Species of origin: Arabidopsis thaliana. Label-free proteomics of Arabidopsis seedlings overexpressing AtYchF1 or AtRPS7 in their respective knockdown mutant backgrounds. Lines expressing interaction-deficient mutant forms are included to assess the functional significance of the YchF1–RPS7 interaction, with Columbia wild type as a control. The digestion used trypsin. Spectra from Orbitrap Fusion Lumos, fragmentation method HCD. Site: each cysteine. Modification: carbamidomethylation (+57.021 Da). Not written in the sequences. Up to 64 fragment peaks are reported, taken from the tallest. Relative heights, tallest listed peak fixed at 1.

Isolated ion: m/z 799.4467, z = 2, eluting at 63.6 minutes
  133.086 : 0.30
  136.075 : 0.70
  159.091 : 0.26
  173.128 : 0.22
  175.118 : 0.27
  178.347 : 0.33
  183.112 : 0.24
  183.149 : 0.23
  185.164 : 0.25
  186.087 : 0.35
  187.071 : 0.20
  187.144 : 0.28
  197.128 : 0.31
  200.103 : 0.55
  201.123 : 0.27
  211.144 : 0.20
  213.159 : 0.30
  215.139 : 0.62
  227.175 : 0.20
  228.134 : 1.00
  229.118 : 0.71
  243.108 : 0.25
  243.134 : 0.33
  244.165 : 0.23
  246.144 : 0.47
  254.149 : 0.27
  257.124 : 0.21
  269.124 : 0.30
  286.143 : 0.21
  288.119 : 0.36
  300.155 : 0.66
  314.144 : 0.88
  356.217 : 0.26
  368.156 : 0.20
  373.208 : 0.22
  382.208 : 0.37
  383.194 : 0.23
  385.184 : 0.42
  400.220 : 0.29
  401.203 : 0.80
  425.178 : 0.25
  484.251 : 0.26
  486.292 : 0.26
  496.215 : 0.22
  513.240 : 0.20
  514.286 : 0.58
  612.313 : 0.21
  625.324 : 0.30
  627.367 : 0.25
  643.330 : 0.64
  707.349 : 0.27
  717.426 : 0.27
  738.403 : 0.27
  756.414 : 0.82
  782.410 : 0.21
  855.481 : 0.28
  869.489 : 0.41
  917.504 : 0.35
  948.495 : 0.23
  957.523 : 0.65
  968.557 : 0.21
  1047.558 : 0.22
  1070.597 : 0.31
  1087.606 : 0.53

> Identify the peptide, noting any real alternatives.
ITGEILEIVAGANAQV [confident, 99%]

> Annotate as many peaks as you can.
187.14  a_2+
197.13  b_2-H2O+
200.10  int(AGA)
215.14  b_2+
228.13  y_2-H2O+
229.12  y_2-NH3+
243.11  int(GAN)
244.17  a_3+
246.14  y_2+
254.15  b_3-H2O+
257.12  int(ANA)
288.12  int(TGE)
300.16  y_3-NH3+
314.14  int(NAQ)
356.22  int(EIL)
373.21  a_4+
383.19  b_4-H2O+
385.18  int(ANAQ)
401.20  b_4+
486.29  a_5+
514.29  b_5+
627.37  b_6+
738.40  b_7-H2O+
756.41  b_7+
869.49  b_8+
968.56  b_9+

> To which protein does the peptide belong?
ATP synthase gamma chain 1, chloroplastic (ATPC1, Q01908), residues 358 to 373; the same sequence is also encoded elsewhere (other genes: 2).

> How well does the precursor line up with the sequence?
The m/z should be 799.4434 in theory, so the error is +4.1 ppm.

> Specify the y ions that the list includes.
y2.

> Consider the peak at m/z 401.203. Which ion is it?
m/z 401.203 = b_4+; the first 4 residues (ITGE), charge 1+.